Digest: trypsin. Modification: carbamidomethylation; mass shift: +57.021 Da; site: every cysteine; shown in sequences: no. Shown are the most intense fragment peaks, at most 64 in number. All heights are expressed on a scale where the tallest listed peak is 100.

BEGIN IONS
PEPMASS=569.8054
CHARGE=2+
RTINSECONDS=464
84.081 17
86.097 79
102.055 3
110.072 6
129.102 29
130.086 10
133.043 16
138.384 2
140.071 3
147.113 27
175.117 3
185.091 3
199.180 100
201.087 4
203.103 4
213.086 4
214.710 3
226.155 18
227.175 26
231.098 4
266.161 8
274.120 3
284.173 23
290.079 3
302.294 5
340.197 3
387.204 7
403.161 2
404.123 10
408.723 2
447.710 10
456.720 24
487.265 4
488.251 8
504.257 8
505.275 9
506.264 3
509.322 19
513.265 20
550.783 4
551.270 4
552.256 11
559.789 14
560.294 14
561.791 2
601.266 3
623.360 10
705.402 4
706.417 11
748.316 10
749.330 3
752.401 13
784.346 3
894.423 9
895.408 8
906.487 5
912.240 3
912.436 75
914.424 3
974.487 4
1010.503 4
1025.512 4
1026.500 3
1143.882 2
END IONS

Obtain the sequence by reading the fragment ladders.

The precursor's neutral mass is 1137.596 Da, given m/z 569.8054 and charge 2+.

The y series is read from the C-terminus and starts from water plus a proton (19.018):
y1 147.113: +128.095 = K
y2 284.173: +137.060 = H
y4 509.322: +225.149 = perhaps K + P (order unknown)
y5 623.360: +114.038 = N
y6 752.401: +129.041 = E
y7 912.436: +160.035 = C(+57.02)
y8 1025.512: +113.076 = L/I
From the final y ion to the whole peptide (MH+): 113.09 = L/I

The b series is read from the N-terminus and starts from a proton (1.007):
b2 227.175: +226.168 = possibly L/I + L/I
b3 387.204: +160.029 = C(+57.02)

Result: LLCEN{225.149}HK, incomplete where a mass is shown. Any L could be I.

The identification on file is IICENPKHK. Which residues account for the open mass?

- PK: calculated 225.148, observed 225.149
Its calculated mass is 1137.596 Da, and the precursor gives 1137.596.

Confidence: almost certain
Marked peaks: 147.113 = y1 | 284.173 = y2 | 509.322 = y4 | 623.360 = y5 | 752.401 = y6 | 912.436 = y7 | 456.720 = y7²⁺ | 1025.512 = y8 | 513.265 = y8²⁺ | 227.175 = b2 | 387.204 = b3 | 129.102 = y1-H2O | 130.086 = y1-NH3 | 266.161 = y2-H2O | 894.423 = y7-H2O | 895.408 = y7-NH3 | 447.710 = y7-H2O²⁺ | 504.257 = y8-H2O²⁺ | 974.487 = b8-H2O | 199.180 = a2 | 226.155 = int. PK | 274.120 = int. IC | 290.079 = int. CE | 340.197 = int. NPK | 403.161 = int. ICE | 404.123 = int. CEN | 84.081 = immonium K-NH3 | 86.097 = immonium L/I | 102.055 = immonium E | 110.072 = immonium H | 133.043 = immonium C(cam)